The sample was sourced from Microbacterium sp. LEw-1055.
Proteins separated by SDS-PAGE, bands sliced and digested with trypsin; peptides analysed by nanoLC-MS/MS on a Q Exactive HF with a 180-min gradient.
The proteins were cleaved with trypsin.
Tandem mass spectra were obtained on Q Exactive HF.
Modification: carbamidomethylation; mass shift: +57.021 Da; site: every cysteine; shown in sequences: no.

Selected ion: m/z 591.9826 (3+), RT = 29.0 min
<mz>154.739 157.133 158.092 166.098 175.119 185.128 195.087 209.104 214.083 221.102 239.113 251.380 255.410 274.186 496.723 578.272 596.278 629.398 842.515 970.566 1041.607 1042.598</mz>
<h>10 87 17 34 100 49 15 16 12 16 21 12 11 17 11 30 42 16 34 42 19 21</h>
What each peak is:
y1-NH3: 158.092
y1: 175.119
HA internal: 209.104
b2-H2O: 221.102
b2: 239.113
y2: 274.186
b6-H2O: 578.272
b6: 596.278
y5: 629.398
y7: 842.515
y8: 970.566
y9: 1041.607
Best match: HTGTAQHAQNVEIIVR
Probability: 99%
Modified residues: none; Molecular formula: C75H124N26O24; Theoretical neutral mass: 1772.9282 Da; Precursor error: -1.2 ppm; Explained intensity: 59%; Neutral mass: 1772.926 Da